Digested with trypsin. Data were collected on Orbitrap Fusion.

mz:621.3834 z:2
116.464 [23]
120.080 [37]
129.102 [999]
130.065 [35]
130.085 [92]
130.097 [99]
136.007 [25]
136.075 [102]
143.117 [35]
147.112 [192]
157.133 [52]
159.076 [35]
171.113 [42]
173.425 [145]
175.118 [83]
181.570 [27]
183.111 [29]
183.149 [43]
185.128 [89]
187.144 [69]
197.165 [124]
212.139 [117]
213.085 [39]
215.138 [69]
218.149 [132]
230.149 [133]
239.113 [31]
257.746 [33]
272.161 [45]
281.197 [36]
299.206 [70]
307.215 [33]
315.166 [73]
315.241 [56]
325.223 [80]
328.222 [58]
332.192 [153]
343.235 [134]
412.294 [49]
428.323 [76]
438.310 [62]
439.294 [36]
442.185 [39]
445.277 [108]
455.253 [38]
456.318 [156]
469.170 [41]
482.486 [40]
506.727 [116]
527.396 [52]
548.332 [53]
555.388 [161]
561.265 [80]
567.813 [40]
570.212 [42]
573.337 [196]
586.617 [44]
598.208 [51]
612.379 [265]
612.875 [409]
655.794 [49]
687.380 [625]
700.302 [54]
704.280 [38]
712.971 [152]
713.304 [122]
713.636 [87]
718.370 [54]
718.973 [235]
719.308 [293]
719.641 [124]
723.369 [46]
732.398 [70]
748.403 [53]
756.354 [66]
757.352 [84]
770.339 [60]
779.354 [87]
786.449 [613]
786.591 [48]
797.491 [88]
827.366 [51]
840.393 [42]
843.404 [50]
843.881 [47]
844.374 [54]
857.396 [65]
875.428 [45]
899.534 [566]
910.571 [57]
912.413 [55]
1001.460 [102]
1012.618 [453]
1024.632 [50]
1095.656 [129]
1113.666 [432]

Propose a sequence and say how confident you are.
KTILVNGALNAK
Confidence: near certain, 99%

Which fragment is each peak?
y(1) (147.112), y(2) (218.149), y(3) (332.192), y(4) (445.277), y(6) (573.337), y(7) (687.380), y(8) (786.449), y(9) (899.534), y(10) (1012.618), y(11) (1113.666), b(2) (230.149), b(3) (343.235), b(4) (456.318), b(5) (555.388), b(8) (797.491), b(9) (910.571), b(11) (1095.656), b(11)(2+) (548.332), y(1)-H2O (129.102), y(1)-NH3 (130.085), y(3)-NH3 (315.166), b(2)-H2O (212.139), b(3)-H2O (325.223), b(4)-H2O (438.310), b(4)-NH3 (439.294), a(3) (315.241), a(4) (428.323), a(5) (527.396), precursor-H2O(2+) (612.379), precursor-NH3(2+) (612.875), int(AL-CO) (157.133), int(AL) (185.128), int(TI-CO) (187.144), int(TI) (215.138), int(TIL) (328.222)

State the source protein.
Aldehyde-alcohol dehydrogenase (adhE, A0A3E2V859, Enterocloster citroniae), residues 292 to 303; number of other genes with the same peptide: 2.

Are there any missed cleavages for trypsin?
1, located after K1.

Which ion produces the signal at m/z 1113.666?
m/z 1113.666, ion y(11), the last 11 residues (TILVNGALNAK), charge 1+.

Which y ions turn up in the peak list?
y1, y2, y3, y4, y6, y7, y8, y9, y10 and y11.